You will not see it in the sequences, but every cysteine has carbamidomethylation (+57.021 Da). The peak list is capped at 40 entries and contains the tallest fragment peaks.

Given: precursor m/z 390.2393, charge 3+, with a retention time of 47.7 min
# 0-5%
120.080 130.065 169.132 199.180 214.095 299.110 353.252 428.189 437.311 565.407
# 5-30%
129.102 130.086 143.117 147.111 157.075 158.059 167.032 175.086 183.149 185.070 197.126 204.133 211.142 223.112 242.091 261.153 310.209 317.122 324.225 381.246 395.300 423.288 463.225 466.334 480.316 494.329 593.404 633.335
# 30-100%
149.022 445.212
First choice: VPLILGIW(ox)GGK
P(correct): 0.90
Lower-ranked matches: nothing close
Modifications: oxidation on W8
Calculated mass: 1167.7016 Da
Precursor mass error: -4.7 ppm
Matched intensity: 44%
Bonds covered: 8 of 10
Neutral mass: 1167.696 Da
Residues the ladder does not order: V1-P2, G6-I7
Explained peaks:
129.102 y1-H2O
130.086 y1-NH3
147.111 y1
169.132 a2
197.126 b2
204.133 y2
261.153 y3
310.209 b3
317.122 int W(ox)GG
324.225 int PLI
395.300 a4
423.288 b4
437.311 int PLIL
445.212 y4-H2O
463.225 y4
494.329 int PLILG
633.335 y6

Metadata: Derived from Arabidopsis thaliana. Digested with trypsin. Measurements were performed with Q Exactive Plus as the instrument.